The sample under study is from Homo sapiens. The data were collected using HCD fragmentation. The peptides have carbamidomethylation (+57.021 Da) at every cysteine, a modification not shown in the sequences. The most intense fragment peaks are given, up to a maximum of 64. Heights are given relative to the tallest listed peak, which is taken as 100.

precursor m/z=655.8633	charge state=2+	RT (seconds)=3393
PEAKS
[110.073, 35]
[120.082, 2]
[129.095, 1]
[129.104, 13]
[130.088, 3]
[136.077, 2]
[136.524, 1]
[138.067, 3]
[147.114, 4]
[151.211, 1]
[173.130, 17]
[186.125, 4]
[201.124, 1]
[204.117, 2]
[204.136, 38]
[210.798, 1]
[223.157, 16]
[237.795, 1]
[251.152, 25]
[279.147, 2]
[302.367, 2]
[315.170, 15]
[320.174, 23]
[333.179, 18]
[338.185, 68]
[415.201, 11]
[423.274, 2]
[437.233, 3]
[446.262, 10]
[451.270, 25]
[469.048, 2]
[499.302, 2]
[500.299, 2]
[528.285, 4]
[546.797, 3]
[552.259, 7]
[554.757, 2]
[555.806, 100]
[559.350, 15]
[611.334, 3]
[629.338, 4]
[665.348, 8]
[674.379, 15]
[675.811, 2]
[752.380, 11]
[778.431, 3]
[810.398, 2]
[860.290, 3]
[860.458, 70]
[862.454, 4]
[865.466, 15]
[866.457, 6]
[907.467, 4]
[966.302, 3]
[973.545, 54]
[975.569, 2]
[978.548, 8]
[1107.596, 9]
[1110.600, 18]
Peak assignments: 110.073 imm(H) | 129.104 y1-H2O | 130.088 y1-NH3 | 147.114 y1 | 173.130 a2 | 186.125 y2-H2O | 201.124 b2 | 204.136 y2 | 223.157 IH-CO internal | 251.152 IH internal | 315.170 y3-H2O | 320.174 b3-H2O | 333.179 y3 | 338.185 b3 | 415.201 LWD internal | 423.274 a4 | 437.233 HLW internal | 446.262 y4 | 451.270 b4 | 528.285 LWDL internal | 546.797 y9-H2O++ | 552.259 HLWD internal | 555.806 y9++ | 559.350 y5 | 674.379 y6 | 752.380 b6 | 860.458 y7 | 865.466 b7 | 973.545 y8 | 978.548 b8 | 1107.596 b9 | 1110.600 y9
Putative IDs:
1. SIHLWDLLEGK (prob. 0.99)
Modifications: none; Chemical formula: C61H95N15O17; Explained intensity: 90%; From protein: Caprin-1 (CAPRIN1, Q14444); Protein's organism: Homo sapiens; Measured neutral mass: 1309.712 Da; Order not fixed by the main ion series: S1-I2